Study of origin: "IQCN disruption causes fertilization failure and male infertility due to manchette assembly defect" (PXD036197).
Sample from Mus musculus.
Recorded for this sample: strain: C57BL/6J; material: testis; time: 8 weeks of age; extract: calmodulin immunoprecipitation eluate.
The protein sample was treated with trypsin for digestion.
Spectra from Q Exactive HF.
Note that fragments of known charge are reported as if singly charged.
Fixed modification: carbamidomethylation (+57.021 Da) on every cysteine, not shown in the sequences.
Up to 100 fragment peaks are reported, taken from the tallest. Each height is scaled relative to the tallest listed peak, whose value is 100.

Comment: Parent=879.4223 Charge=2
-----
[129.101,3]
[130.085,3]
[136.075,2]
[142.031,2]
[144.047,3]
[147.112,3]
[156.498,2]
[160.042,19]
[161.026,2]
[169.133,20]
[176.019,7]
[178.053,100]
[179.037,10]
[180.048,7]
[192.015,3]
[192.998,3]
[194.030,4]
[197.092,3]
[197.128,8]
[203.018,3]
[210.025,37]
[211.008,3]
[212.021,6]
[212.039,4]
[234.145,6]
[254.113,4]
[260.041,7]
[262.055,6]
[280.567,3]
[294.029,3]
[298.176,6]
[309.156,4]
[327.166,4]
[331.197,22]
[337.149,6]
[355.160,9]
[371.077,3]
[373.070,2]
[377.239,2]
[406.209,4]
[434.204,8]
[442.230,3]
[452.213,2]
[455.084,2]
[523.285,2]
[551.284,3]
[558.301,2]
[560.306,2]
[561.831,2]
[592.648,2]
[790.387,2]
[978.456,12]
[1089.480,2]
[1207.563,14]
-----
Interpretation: VD(-18.01)GTPVTQGMETTQPSK, probability 85%
Mods: dehydration on D2 | Molecular formula: C73H120N20O28S | Calculated mass: 1756.8302 Da | Precursor mass error: -0.1 ppm | Explained intensity: 29% | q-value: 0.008
Labelled peaks:
147.112,y1
234.145,y2
331.197,y3
560.306,y5
790.387,y7
978.456,y9
1207.563,y11
197.092,b2
254.113,b3
355.160,b4
452.213,b5
551.284,b6
129.101,y1-H2O
130.085,y1-NH3
442.230,y4-NH3
1089.480,y10-NH3
337.149,b4-H2O
434.204,b5-H2O
327.166,a4
523.285,a6
298.176,int TPV